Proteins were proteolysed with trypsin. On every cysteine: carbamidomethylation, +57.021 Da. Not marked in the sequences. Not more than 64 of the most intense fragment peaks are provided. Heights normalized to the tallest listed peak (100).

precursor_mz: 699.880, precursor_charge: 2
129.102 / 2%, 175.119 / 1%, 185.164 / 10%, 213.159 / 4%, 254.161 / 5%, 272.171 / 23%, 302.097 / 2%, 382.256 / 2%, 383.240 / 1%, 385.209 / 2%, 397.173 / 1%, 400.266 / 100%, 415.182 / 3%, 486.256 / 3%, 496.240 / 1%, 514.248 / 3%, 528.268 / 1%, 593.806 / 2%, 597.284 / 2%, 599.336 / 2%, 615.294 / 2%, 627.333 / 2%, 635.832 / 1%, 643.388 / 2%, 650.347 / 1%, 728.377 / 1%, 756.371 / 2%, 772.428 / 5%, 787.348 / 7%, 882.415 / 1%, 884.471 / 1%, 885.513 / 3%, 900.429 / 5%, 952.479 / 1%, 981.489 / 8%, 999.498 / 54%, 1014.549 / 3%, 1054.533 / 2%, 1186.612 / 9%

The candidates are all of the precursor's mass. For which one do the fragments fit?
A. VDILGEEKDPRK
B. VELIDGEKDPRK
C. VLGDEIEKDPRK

Option: C; peptide: VLGDEIEKDPRK.

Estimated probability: 90%
Labelled peaks:
400.266: y3
643.388: y5
772.428: y6
885.513: y7
1014.549: y8
1186.612: y10
593.806: y10++
650.347: y11++
213.159: b2
385.209: b4
514.248: b5
627.333: b6
756.371: b7
884.471: b8
999.498: b9
129.102: y1-H2O
382.256: y3-H2O
383.240: y3-NH3
496.240: b5-H2O
981.489: b9-H2O
185.164: a2
486.256: a5
599.336: a6
728.377: a7
254.161: internal-PR
302.097: internal-GDE
415.182: internal-LGDE